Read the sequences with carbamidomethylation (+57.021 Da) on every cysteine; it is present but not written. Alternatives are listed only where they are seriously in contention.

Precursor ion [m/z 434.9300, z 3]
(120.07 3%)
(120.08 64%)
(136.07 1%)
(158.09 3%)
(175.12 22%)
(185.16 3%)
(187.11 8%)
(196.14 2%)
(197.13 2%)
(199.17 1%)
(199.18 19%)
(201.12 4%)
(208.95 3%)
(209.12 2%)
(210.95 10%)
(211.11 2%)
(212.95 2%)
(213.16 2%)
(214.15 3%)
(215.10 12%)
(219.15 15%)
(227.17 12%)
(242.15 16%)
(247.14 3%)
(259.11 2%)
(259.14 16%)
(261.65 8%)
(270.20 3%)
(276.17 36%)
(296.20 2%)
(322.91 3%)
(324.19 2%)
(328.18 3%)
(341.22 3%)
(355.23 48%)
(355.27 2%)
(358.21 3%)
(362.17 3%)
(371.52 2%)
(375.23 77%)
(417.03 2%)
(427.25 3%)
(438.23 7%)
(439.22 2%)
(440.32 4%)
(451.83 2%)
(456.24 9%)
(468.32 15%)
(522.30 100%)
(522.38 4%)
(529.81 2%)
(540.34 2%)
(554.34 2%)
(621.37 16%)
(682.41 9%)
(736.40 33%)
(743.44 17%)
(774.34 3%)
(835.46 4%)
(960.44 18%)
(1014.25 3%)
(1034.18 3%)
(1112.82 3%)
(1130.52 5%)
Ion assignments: {"120.08": "immonium F", "158.09": "y1-NH3", "175.12": "y1", "185.16": "int LV-CO", "187.11": "int VD-CO", "199.18": "a2", "201.12": "int VT", "213.16": "int LV", "214.15": "int LQ-CO", "215.10": "int VD", "219.15": "int VF-CO", "227.17": "b2", "242.15": "int LQ", "247.14": "int VF", "259.14": "y2-NH3", "261.65": "y4^2", "276.17": "y2", "328.18": "int LVD", "341.22": "int QLV", "355.23": "b3", "358.21": "y3-NH3", "362.17": "int DVF", "375.23": "y3", "440.32": "a4", "456.24": "int QLVD", "468.32": "b4", "522.30": "y4", "529.81": "y9-H2O^2", "621.37": "y5", "682.41": "b6", "736.40": "y6", "835.46": "y7"}
Likeliest peptide: ILQLVDVFVTR
P(correct): 0.99
Calculated mass: 1301.7707 Da
Error: -2.0 ppm
Bonds covered: 9 of 10
Source protein: CaM kinase-like vesicle-associated protein (CAMKV, Q8NCB2)
Protein's organism: Homo sapiens
Measured neutral mass: 1301.768 Da

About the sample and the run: The sample derives from Homo sapiens. Fragmentation type: HCD.